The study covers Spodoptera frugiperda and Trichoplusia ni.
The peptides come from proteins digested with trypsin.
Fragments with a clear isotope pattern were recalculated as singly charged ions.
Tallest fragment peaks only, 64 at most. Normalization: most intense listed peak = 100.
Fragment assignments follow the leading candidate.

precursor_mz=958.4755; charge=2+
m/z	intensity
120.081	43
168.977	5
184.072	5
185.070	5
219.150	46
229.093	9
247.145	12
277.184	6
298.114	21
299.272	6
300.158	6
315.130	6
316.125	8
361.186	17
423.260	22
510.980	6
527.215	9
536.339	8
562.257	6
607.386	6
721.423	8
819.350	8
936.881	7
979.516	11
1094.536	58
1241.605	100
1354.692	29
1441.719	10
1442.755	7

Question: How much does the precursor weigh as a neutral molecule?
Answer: In daltons, 1914.936, from (m/z − 1.00728) × 2.

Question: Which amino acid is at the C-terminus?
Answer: K = lysine.

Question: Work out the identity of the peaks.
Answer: {"423.260": "y3", "536.339": "y4", "607.386": "y5", "721.423": "y6", "979.516": "y8", "1094.536": "y9", "1241.605": "y10", "1354.692": "y11", "1441.719": "y12", "247.145": "b2", "361.186": "b3", "562.257": "b5", "219.150": "a2", "229.093": "NN internal", "298.114": "NNS-H2O internal", "315.130": "ENA internal", "316.125": "NNS internal", "120.081": "Imm-F"}

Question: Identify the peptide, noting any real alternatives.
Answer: FVNNSIFDEENALYLK
Chance of being right: 99%

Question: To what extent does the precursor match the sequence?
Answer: Compared with the calculated m/z (958.4754), the error amounts to +0.1 ppm.

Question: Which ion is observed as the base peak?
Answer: The peak at m/z 1241.605 is y10: the last 10 residues (FDEENALYLK), charge 1+.

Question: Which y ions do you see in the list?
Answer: y3, y4, y5, y6, y8, y9, y10, y11 and y12.